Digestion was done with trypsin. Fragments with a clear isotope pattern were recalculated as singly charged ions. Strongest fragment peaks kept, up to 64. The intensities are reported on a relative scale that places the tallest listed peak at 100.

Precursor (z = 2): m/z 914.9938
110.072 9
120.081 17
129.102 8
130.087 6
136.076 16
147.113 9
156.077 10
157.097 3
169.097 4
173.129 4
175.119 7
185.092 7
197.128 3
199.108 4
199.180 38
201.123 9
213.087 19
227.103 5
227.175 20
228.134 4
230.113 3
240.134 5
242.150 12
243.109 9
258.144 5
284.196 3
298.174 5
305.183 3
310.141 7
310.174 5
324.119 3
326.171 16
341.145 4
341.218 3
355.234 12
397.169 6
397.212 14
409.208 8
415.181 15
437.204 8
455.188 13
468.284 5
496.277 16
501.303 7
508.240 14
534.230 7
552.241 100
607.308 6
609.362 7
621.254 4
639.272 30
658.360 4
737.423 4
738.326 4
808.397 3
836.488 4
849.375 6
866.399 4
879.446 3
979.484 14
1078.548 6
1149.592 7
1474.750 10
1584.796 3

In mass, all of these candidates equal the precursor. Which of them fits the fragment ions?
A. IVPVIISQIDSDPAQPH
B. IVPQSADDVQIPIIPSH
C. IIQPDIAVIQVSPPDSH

Option: C; peptide: IIQPDIAVIQVSPPDSH. Compare the matched b and y ions: 1 for A, 2 for B and 12 for C.

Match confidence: very high, 99%
Fragment ions:
* 110.072 = immonium H
* 156.077 = y1
* 157.097 = SP-28 internal
* 185.092 = SP internal
* 199.180 = a2
* 213.087 = PD internal
* 227.175 = b2
* 228.134 = QV internal
* 242.150 = IQ internal
* 243.109 = y2
* 284.196 = IAV internal
* 310.141 = PPD internal
* 326.171 = PDI internal
* 341.145 = QPD internal
* 341.218 = VIQ internal
* 355.234 = b3
* 397.169 = SPPD internal
* 455.188 = y4
* 496.277 = PDIAV internal
* 534.230 = y5-18
* 552.241 = y5
* 609.362 = PDIAVI internal
* 639.272 = y6
* 849.375 = y8-17
* 866.399 = y8
* 979.484 = y9
* 1078.548 = y10
* 1149.592 = y11
* 1474.750 = y14
* 1584.796 = y15-18